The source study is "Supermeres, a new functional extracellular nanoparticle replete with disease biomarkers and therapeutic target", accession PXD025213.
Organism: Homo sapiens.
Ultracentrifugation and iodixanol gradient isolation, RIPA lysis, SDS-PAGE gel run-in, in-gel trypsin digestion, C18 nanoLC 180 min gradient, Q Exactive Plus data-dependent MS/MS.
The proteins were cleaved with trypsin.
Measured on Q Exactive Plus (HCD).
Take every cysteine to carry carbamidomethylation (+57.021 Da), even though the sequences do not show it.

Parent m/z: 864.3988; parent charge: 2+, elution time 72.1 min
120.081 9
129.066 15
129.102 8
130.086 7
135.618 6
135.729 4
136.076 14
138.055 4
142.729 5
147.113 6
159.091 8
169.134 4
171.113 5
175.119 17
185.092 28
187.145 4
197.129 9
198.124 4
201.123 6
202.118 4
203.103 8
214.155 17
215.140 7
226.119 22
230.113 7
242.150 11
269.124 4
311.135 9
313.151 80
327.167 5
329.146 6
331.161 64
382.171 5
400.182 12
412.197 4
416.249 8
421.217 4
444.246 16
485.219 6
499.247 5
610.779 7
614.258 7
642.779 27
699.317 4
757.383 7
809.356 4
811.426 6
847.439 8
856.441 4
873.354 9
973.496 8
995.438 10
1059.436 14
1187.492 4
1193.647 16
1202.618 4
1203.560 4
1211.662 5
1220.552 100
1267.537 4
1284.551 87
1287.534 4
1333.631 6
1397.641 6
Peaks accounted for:
y1 +R: 175.119
y3 +YM[Oxidation]: 485.219
y4 +E: 614.258
y6 +CV: 873.354
y7 +W: 1059.436
y8 +Q: 1187.492
y9 +P: 1284.551
y9(2+): 642.779
y10 +I: 1397.641
y10(2+): 699.317
b2 +TT: 203.103
b3 +Q: 331.161
b4 +I: 444.246
y3-64: 421.217
y6-64: 809.356
y7-64: 995.438
y9-64: 1220.552
y9-17: 1267.537
y9-64(2+): 610.779
y10-64: 1333.631
b2-18: 185.092
b3-18: 313.151
a4: 416.249
PQ-28 internal: 198.124
TQ-28 internal: 202.118
QI-28 internal: 214.155
PQ internal: 226.119
TQ internal: 230.113
QI internal: 242.150
PQW internal: 412.197
imm(Y): 136.076
imm(W): 159.091
Top candidate: TTQIPQWCVEYM[Oxidation]R - 99%
Formula: C75H114N20O23S2
Theoretical neutral mass: 1726.7807 Da
Intensity explained: 74%
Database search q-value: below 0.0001
Species: Homo sapiens
Observed mass: 1726.783 Da
Stretches of unproven order: C8-V9, Y11-M12